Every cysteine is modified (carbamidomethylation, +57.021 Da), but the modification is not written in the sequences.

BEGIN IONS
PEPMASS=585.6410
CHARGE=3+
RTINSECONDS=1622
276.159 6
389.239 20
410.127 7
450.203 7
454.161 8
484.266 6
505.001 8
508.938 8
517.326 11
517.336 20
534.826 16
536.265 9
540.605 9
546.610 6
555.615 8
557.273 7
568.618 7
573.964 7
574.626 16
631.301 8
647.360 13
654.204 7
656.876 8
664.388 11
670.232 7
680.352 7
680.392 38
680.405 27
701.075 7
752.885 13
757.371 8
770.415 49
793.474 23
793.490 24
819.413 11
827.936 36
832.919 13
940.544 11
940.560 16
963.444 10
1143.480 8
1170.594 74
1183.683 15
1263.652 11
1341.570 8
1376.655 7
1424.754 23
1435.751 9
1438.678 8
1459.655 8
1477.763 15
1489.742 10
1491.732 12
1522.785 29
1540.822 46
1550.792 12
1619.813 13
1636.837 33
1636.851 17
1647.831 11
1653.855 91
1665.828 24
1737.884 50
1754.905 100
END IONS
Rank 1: TNNNQDKFLYKIEK
Conf.: 99%
Elemental formula: C78H123N21O25; Monoisotopic mass: 1753.8999 Da; Mass error: +0.7 ppm; Share of listed intensity explained: 40%; Backbone bonds with an ion: 10 of 13; Order not fixed by the main ion series: N3-Q5, E13-K14
Matched peaks: [(276.159, "y2 +EK"), (389.239, "y3 +I"), (517.336, "y4 +K"), (680.392, "y5 +Y"), (793.474, "y6 +L"), (940.544, "y7 +F"), (534.826, "y8(2+) +K"), (1183.683, "y9 +D"), (770.415, "y12(2+) +NNQ"), (1653.855, "y13 +N"), (647.360, "y10-H2O(2+)"), (1522.785, "y12-NH3"), (1636.837, "y13-NH3"), (670.232, "b6-NH3"), (1754.905, "prec")]

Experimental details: The sample comes from Chryseobacterium nematophagum. Protease for the digest: trypsin. MS/MS acquired on timsTOF HT.